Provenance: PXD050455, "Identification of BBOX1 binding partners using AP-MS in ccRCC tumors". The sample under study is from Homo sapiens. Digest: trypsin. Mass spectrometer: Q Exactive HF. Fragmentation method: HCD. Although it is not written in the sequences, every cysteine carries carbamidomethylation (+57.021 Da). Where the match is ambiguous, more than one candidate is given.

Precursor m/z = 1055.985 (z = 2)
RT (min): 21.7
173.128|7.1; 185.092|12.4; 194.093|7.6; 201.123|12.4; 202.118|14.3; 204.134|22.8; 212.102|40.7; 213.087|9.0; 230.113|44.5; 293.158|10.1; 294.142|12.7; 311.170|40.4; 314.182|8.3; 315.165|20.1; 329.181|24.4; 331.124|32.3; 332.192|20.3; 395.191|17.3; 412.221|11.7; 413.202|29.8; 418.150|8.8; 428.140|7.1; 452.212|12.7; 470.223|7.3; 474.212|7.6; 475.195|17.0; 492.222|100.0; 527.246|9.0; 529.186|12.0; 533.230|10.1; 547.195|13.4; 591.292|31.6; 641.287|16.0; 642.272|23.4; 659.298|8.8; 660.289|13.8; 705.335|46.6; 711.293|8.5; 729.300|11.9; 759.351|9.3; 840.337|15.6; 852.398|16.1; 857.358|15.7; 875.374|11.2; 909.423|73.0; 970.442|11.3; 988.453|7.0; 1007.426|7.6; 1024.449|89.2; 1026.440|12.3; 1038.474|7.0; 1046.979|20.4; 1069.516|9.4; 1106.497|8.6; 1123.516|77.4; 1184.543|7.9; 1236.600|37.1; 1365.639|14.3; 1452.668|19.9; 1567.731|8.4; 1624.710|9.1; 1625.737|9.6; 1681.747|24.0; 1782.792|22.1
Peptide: no confident match